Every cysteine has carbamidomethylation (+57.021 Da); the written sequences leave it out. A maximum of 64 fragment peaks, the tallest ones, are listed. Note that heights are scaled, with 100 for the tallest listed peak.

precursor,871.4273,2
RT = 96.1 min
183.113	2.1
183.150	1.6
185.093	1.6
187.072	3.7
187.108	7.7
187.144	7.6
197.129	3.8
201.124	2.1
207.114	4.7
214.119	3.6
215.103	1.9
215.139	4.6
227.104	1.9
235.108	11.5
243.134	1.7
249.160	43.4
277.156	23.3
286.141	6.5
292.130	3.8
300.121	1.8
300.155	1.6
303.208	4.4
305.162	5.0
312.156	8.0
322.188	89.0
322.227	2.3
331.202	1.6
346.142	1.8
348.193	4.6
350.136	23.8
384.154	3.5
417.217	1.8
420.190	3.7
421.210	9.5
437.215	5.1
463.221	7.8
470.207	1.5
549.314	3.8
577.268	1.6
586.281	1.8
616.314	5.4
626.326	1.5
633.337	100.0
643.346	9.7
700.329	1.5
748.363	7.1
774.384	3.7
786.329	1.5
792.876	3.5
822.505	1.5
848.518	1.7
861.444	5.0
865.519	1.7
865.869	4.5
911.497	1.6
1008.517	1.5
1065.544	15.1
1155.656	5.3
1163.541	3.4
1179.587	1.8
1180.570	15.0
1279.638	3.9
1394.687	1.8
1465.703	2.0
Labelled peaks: [(322.188, "y2"), (437.215, "y3"), (633.337, "y5"), (748.363, "y6"), (861.444, "y7"), (1008.517, "y8"), (1065.544, "y9"), (1180.570, "y10"), (1279.638, "y11"), (1465.703, "y13"), (277.156, "b2"), (348.193, "b3"), (463.221, "b4"), (305.162, "y2-NH3"), (420.190, "y3-NH3"), (616.314, "y5-NH3"), (1163.541, "y10-NH3"), (249.160, "a2"), (187.072, "int AD"), (187.108, "int DV-CO"), (197.129, "int PV"), (207.114, "int YA-CO"), (215.103, "int DV"), (235.108, "int YA"), (286.141, "int ADV"), (312.156, "int DPV"), (350.136, "int YAD")]
Peptide: IYADVN[Deamidated]GFLDPVDFR
How sure: 99%
Modified residues: deamidation on N6
Chemical formula: C81H116N18O25
Monoisotopic mass: 1740.8359 Da
Precursor error: +2.4 ppm
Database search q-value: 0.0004

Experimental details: The sample: organism: Escherichia coli prey with Bdellovibrio bacteriovorus predator; strain: B. bacteriovorus HD100 Δbd0875 on E. coli S17-1; material: empty bdelloplasts enriched by Percoll gradient; genotype: predator deletion of bd0875 (MIDAS adhesin). The proteins were cleaved with trypsin. Note that the data were acquired on Q Exactive with HCD fragmentation.